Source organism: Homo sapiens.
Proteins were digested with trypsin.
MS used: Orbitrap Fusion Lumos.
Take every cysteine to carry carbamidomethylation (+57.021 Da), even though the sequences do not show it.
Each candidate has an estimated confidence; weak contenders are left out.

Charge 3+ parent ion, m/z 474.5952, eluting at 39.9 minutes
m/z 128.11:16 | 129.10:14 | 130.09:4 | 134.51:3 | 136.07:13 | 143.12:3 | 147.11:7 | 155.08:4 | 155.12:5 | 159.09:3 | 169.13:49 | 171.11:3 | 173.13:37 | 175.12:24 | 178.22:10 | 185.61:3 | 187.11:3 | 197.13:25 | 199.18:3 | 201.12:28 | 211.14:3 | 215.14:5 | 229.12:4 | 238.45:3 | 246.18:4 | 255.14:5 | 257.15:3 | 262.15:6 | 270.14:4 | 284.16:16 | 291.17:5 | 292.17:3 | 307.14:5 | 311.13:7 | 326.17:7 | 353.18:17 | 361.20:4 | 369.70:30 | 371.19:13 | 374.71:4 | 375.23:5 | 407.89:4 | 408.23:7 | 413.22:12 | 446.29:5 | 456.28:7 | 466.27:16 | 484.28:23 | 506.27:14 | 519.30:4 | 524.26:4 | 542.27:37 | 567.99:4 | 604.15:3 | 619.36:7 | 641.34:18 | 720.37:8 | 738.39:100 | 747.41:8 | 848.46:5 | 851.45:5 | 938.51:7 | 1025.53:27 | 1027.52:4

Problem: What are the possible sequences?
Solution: VTPVSSIPVETHR
ID confidence: very strong, 99%

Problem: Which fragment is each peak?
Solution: PV-CO internal 169.13, a(2)+ 173.13, y(1)+ 175.12, VS internal 187.11, PV internal 197.13, b(2)+ 201.12, IP internal 211.14, VE internal 229.12, PVS internal 284.16, PVE internal 326.17, y(6)++ 369.70, PVSS internal 371.19, y(11)+++ 407.89, y(3)+ 413.22, a(5)+ 456.28, b(5)-H2O+ 466.27, b(5)+ 484.28, y(4)-H2O+ 524.26, y(4)+ 542.27, y(5)+ 641.34, y(6)-H2O+ 720.37, y(6)+ 738.39, y(8)+ 938.51, y(9)+ 1025.53